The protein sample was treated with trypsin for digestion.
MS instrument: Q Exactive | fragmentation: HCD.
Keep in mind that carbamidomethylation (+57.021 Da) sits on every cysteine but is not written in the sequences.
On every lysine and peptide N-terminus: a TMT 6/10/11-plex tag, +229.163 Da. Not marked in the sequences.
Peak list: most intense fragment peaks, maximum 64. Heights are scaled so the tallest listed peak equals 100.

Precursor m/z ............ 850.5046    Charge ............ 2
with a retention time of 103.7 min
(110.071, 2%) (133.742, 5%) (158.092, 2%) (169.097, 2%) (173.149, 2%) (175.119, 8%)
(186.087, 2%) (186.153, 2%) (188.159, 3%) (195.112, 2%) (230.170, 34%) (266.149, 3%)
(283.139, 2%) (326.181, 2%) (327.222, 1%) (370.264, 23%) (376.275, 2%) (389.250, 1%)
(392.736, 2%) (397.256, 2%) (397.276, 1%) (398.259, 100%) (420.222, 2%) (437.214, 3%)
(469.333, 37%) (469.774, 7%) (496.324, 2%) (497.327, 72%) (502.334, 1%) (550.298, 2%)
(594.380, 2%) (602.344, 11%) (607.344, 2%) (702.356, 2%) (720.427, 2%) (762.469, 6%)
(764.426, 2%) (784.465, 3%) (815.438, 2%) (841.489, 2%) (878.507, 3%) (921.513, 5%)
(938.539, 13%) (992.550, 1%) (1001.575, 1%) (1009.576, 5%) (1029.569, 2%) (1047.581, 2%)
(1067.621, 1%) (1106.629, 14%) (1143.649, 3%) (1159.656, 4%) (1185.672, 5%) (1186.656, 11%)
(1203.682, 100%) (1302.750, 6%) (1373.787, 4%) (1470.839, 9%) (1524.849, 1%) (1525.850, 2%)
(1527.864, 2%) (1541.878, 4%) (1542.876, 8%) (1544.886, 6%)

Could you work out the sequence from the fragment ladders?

The neutral mass of the precursor (m/z 850.5046, 2+) is 1698.995 Da.

y series | from C-terminus | start H2O + H+ (19.018):
y1 175.119: +156.101 = R
y3 389.250: +214.131 = maybe L/I + T; order not shown
y4 502.334: +113.084 = L/I
y(n) 784.465: +282.131 = a gap, not read here
y(n) 841.489: +57.024 = G
y(n) 938.539: +97.050 = P
y(n) 1009.576: +71.037 = A
y(n) 1106.629: +97.053 = P
y(n) 1203.682: +97.053 = P
y(n) 1302.750: +99.068 = V
y(n) 1373.787: +71.037 = A
MH+ - last y ion: 326.21 = P with the terminal +229.16

The b series goes from the N-terminus, and its starting value is a proton (1.007):
b1 327.222: +326.215 = P with the terminal +229.16
b2 398.259: +71.037 = A
b3 497.327: +99.068 = V
b4 594.380: +97.053 = P
b6 762.469: +168.089 = maybe A + P; order not shown

From these steps alone: PAVPPAPG<gap 282.131>L<gap 214.131>R. Any L could be I.

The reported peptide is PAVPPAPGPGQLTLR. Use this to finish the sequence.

282.131 = PGQ (calculated 282.133)
214.131 = TL (calculated 214.132)
The peptide's calculated mass is 1698.998 Da.

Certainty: near certain, 99%
Matched peaks: 158.09 [y1-NH3] | 169.10 [int. PA] | 175.12 [y1] | 186.09 [int. GQ] | 195.11 [int. PP] | 230.17 [cleaved tag] | 266.15 [int. PPA] | 283.14 [int. PGQ] | 327.22 [b1] | 370.26 [a2] | 389.25 [y3] | 392.74 [y7^2] | 398.26 [b2] | 420.22 [int. PPAPG] | 437.21 [int. PGPGQ] | 469.33 [a3] | 469.77 [y9^2] | 497.33 [b3] | 502.33 [y4] | 550.30 [int. PGPGQL] | 594.38 [b4] | 602.34 [y12^2] | 762.47 [b6] | 784.47 [y7] | 841.49 [y8] | 921.51 [y9-NH3] | 938.54 [y9] | 992.55 [y10-NH3] | 1009.58 [y10] | 1106.63 [y11] | 1185.67 [y12-H2O] | 1186.66 [y12-NH3] | 1203.68 [y12] | 1302.75 [y13] | 1373.79 [y14]